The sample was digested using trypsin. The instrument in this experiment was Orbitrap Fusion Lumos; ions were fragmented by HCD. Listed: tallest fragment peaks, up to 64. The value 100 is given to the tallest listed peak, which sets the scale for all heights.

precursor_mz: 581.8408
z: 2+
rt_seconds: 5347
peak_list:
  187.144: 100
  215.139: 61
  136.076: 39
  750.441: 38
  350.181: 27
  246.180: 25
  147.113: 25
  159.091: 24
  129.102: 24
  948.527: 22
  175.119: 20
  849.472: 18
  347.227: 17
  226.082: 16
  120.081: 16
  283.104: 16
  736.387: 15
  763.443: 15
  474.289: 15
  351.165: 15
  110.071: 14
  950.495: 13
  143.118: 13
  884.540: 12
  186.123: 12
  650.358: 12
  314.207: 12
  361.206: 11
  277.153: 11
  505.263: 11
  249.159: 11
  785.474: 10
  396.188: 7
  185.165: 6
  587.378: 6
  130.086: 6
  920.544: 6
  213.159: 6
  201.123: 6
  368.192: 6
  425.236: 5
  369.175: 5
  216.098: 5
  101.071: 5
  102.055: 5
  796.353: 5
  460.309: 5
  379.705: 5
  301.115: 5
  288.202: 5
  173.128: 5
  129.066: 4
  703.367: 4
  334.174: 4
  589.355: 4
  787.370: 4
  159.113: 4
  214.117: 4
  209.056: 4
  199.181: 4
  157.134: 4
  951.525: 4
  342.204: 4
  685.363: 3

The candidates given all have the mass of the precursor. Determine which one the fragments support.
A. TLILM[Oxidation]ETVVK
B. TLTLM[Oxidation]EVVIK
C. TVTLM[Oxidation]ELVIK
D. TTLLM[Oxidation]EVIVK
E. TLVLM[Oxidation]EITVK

E

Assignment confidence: 0.99
Annotation: {"102.055": "imm. E", "129.102": "y1-H2O", "130.086": "y1-NH3", "147.113": "y1", "187.144": "a2", "215.139": "b2", "246.180": "y2", "314.207": "b3", "347.227": "y3", "425.236": "y7 2+", "460.309": "y4", "589.355": "y5", "685.363": "b6-H2O", "703.367": "b6", "736.387": "y6", "785.474": "y7-CH4SO", "849.472": "y7", "884.540": "y8-CH4SO", "948.527": "y8"}